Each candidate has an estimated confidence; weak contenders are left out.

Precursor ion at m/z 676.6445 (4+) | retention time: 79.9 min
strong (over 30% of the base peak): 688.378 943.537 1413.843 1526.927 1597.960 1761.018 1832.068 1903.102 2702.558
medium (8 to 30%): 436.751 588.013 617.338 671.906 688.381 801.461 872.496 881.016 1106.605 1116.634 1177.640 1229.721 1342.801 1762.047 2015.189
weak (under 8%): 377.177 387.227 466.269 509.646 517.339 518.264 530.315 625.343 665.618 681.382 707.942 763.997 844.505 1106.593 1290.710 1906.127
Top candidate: RPYTVAIAAYALALLGKLEGDRLTK
ID confidence: very strong
Modified residues: none
Chemical formula: C124H207N33O34
Calculated mass: 2702.5483 Da
Observed mass: 2702.549 Da
Order taken from the database: R1-T4, L18-E19, G20-D21, R22-K25
Fragment matches: 1597.960 (y15); 1903.102 (y18); 1832.068 (y17); 688.378 (b6); 1526.927 (y14); 1413.843 (y13); 1761.018 (y16); 943.537 (b9); 801.461 (b7); 1177.640 (b11); 1342.801 (y12); 1229.721 (y11); 2015.189 (b19); 1106.605 (b10); 881.016 (y16++); 436.751 (b8++); 1116.634 (y10); 872.496 (b8); 617.338 (b5); 671.906 (y12++); 681.382 (b13++); 509.646 (y14+++); 1290.710 (b12); 530.315 (y9++); 466.269 (y8++); 517.339 (y4); 844.505 (a8); 518.264 (b4)

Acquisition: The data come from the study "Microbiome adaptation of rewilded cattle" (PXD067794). The sample material stems from Bos taurus. The sample: material: feces; setting: rewilded free-ranging herd, forest and coastal foraging; extract: microbial cell protein, in-gel tryptic digest. Proteolysis: trypsin. Mass spectrometer: timsTOF Pro.